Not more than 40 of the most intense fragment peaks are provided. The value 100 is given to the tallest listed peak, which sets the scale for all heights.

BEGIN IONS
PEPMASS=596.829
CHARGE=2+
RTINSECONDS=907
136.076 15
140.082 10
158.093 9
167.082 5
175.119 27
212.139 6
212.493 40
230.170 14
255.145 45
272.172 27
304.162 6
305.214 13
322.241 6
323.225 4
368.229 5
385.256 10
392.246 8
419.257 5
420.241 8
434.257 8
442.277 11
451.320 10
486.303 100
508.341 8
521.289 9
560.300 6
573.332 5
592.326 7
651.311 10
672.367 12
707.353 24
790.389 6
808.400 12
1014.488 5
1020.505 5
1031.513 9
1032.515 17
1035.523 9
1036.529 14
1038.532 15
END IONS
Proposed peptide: [TMTpro]-SEADTLPR
Probability correct: 99%
Modified residues: a TMTpro tag on the N-terminus
Elemental formula: C44[13C]7H86N12[15N]2O18
Calculated mass: 1191.6420 Da
Share of listed intensity explained: 55%
Cleavages seen: 7 of 7
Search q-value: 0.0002
Protein match: Hepatic and glial cell adhesion molecule (Hepacam, A0A8I6B3X3)
Taxon: Rattus norvegicus
Order taken from the database: none
Ion assignments:
y4	486.303
y2-NH3	255.145
y1	175.119
y2	272.172
b4	707.353
whole tag	305.214
b5	808.400
y6	672.367
y3	385.256
b2	521.289
y1-NH3	158.093
b1	392.246
b3	592.326
b5-H2O	790.389
y3-NH3	368.229

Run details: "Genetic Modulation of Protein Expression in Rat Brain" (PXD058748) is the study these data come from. The sample comes from Rattus norvegicus. Cleavage enzyme: trypsin. Fragmentation: HCD; instrument: Orbitrap Fusion.